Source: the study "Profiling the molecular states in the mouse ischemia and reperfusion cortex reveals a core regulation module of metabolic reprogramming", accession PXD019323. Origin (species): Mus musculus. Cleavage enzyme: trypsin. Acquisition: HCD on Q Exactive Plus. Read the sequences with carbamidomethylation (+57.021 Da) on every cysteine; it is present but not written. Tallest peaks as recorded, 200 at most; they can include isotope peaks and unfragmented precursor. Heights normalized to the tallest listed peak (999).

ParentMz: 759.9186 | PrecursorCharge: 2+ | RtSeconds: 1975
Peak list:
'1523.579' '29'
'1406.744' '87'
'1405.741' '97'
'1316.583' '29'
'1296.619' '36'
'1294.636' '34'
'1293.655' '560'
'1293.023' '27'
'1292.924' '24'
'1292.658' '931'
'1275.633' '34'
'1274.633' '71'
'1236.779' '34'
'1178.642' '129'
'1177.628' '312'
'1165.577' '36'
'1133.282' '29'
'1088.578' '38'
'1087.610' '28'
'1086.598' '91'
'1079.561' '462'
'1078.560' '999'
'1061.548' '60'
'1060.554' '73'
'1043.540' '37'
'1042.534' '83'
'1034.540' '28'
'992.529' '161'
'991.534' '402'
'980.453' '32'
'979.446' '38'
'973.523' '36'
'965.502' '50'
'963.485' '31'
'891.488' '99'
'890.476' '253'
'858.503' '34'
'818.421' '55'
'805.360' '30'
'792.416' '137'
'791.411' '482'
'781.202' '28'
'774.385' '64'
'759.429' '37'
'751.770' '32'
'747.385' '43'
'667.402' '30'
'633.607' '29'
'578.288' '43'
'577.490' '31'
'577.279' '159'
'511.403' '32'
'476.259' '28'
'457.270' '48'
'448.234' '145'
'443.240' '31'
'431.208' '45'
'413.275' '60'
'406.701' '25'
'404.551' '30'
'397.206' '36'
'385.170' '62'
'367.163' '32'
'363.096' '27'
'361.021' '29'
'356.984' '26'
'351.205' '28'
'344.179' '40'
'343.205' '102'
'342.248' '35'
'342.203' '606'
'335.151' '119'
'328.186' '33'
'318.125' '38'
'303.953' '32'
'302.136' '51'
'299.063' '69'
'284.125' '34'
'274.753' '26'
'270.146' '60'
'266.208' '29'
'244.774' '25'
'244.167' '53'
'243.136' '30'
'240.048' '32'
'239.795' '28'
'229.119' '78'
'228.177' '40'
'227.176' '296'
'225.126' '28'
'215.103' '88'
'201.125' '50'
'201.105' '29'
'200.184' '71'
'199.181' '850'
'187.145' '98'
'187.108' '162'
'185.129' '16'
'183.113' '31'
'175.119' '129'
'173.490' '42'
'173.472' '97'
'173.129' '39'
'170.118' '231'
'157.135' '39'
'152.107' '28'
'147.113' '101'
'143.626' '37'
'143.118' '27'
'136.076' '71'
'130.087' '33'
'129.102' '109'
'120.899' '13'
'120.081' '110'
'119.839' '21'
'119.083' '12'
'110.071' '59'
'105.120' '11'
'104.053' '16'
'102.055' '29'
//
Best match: IIDVSTVK(+86.04)ELCR [90%]
PTMs: hydroxyisobutyrylation on K8
Mass error: +6.8 ppm
Intensity explained: 70%
Bond coverage: 11 of 11
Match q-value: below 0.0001
Precursor neutral mass: 1517.823 Da
Order not shown by the fragments: none
Fragment matches:
* 1078.560 = y8
* 1292.658 = y10
* 199.181 = a2
* 342.203 = b3
* 1293.655 = y10+i
* 791.411 = y5
* 1079.561 = y8+i
* 991.534 = y7
* 1177.628 = y9
* 227.176 = b2
* 890.476 = y6
* 187.108 = internal-VS
* 992.529 = y7+i
* 577.279 = y4
* 448.234 = y3
* 792.416 = y5+i
* 175.119 = y1
* 335.151 = y2
* 343.205 = b3+i
* 1405.741 = y11
* 215.103 = internal-DV
* 1406.744 = y11+i
* 229.119 = internal-ID
* 1060.554 = y8-18
* 200.184 = a2+i
* 774.385 = y5-17
* 302.136 = internal-DVS
* 201.125 = internal-TV
* 457.270 = internal-K(+86.04)EL
* 431.208 = y3-17
* 228.177 = b2+i
* 173.129 = internal-TV-28
* 318.125 = y2-17
* 973.523 = y7-18
* 284.125 = internal-DVS-18
* 328.186 = internal-IDV
* 183.113 = internal-TV-18
* 243.136 = internal-EL
* 102.055 = Imm-E
* 225.126 = internal-EL-18